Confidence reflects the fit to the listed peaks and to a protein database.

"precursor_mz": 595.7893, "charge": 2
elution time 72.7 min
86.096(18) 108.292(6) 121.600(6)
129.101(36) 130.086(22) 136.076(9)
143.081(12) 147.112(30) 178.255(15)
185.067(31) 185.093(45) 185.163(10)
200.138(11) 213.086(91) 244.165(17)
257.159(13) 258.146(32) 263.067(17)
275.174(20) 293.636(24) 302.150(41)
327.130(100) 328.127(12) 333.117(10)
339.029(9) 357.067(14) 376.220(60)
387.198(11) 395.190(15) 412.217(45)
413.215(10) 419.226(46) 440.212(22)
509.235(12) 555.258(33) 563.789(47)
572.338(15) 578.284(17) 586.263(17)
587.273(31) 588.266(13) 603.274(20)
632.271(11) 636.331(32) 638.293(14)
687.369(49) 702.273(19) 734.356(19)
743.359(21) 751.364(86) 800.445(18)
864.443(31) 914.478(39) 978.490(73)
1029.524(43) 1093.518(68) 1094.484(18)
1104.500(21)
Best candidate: PDNIDM(ox)ITQK (confidence 0.99)
PTMs: oxidation on M6 | Chemical formula: C49H83N13O19S | Calculated monoisotopic mass: 1189.5649 Da | Bond coverage: 9 of 9 | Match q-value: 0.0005 | Stretches of unproven order: none
Ion assignments: 147.112 = y_1+ +K, 275.174 = y_2+ +Q, 376.220 = y_3+ +T, 636.331 = y_5+ +M(ox)I, 751.364 = y_6+ +D, 864.443 = y_7+ +I, 978.490 = y_8+ +N, 1093.518 = y_9+ +D, 213.086 = b_2+ +PD, 327.130 = b_3+ +N, 440.212 = b_4+ +I, 702.273 = b_6+ +DM(ox), 129.101 = y_1-H2O+, 130.086 = y_1-NH3+, 257.159 = y_2-H2O+, 258.146 = y_2-NH3+, 572.338 = y_5-CH4SO+, 687.369 = y_6-CH4SO+, 800.445 = y_7-CH4SO+, 1029.524 = y_9-CH4SO+, 185.093 = a_2+, 412.217 = a_4+, 563.789 = prec-CH4SO++, 587.273 = prec-NH3++, 263.067 = int DM(ox), 86.096 = immonium L/I

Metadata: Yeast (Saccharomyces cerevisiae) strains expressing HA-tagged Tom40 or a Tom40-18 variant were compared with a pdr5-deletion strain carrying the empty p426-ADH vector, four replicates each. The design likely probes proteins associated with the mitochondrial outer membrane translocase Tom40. Conditions of this sample: organism: Saccharomyces cerevisiae. The digest was prepared with trypsin. The spectra were recorded with HCD fragmentation.